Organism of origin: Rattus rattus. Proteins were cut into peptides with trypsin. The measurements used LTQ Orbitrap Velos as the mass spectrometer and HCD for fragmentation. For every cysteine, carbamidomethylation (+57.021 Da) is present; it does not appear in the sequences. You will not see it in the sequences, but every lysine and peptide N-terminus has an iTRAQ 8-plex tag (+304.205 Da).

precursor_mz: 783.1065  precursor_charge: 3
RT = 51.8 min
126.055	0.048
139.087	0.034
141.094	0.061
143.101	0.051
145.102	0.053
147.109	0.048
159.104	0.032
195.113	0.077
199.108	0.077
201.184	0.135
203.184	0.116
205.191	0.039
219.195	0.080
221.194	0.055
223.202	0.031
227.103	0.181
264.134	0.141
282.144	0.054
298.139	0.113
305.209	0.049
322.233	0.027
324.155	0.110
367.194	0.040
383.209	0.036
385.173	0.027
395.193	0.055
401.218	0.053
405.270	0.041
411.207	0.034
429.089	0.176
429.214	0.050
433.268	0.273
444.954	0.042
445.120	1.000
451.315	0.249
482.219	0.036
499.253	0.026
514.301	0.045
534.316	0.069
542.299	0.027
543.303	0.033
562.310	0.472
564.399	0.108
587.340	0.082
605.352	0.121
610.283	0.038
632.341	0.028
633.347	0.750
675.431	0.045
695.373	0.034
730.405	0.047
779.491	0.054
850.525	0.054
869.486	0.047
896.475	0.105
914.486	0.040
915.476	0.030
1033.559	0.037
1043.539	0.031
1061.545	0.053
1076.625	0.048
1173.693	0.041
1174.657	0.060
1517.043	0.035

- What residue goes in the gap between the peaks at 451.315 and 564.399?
  Gap 113.084: leucine or isoleucine (L/I), residue mass 113.084.

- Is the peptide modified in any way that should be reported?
  Negative.

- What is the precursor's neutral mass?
  Result 2346.298 Da; calc: (m/z − 1.00728) × 3.

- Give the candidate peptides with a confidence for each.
  QEAPPSFLPPEASQLK
Estimated probability: 99%

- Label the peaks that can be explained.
  195.113 -> int. PP | 199.108 -> int. PE-CO | 227.103 -> int. PE | 264.134 -> int. PPS-H2O | 282.144 -> int. PPS | 298.139 -> int. EAP | 305.209 -> cleaved tag | 324.155 -> int. PPE | 385.173 -> int. PEAS | 395.193 -> int. EAPP | 405.270 -> a1 | 429.214 -> int. PPSF | 433.268 -> b1 | 451.315 -> y1 | 482.219 -> int. PPEAS | 534.316 -> a2 | 542.299 -> int. PPSFL | 562.310 -> b2 | 564.399 -> y2 | 587.340 -> y8^2+ | 605.352 -> a3 | 610.283 -> int. PPEASQ | 633.347 -> b3 | 675.431 -> y3-NH3 | 730.405 -> b4 | 779.491 -> y4 | 850.525 -> y5 | 896.475 -> b6-H2O | 914.486 -> b6 | 915.476 -> b6 isotope | 1033.559 -> a7 | 1043.539 -> b7-H2O | 1061.545 -> b7 | 1076.625 -> y7

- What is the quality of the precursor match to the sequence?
  The deviation from the calculated m/z of 783.1088 is -2.9 ppm.

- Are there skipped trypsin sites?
  The peptide contains none.

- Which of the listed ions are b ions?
  b1, b2, b3, b4, b6 and b7.